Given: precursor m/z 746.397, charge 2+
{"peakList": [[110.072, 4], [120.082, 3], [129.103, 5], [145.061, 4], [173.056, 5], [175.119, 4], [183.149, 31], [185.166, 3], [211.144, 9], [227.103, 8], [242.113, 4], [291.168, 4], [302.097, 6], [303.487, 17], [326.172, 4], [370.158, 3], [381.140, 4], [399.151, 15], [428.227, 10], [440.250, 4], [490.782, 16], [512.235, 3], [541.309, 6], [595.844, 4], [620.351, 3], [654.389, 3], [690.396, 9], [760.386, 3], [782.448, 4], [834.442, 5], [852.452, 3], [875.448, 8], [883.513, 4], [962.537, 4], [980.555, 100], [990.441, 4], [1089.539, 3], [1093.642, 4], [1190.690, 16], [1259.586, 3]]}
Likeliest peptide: DGEPIPTQILHGSK
Probability: 99%
Mods: none
Formula: C65H106N18O22
Calculated mass: 1490.7729 Da
Intensity explained: 80%
Backbone bonds with an ion: 10 of 13
Protein: Asparagine synthetase [glutamine-hydrolyzing] (AsnS, Q7KTW9)
Taxon: Drosophila melanogaster
Order taken from the database: D1-G2, G12-K14
Fragment assignments: imm. H (110.072) | y1-H2O (129.103) | a2 (145.061) | b2 (173.056) | int PI-CO (183.149) | int PI (211.144) | int EP (227.103) | y3 (291.168) | b3 (302.097) | b4-H2O (381.140) | b4 (399.151) | y4 (428.227) | int IPTQ (440.250) | y9^2+ (490.782) | b5 (512.235) | y5 (541.309) | y11^2+ (595.844) | y6 (654.389) | int PTQILH (690.396) | y7 (782.448) | y8 (883.513) | y9-H2O (962.537) | y9 (980.555) | y10 (1093.642) | y11 (1190.690)

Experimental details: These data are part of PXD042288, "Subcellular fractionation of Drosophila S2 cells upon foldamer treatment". This sample is of Drosophila melanogaster origin. The enzyme used for digestion was trypsin. For these measurements the instrument was Q Exactive HF and fragmentation was done by HCD.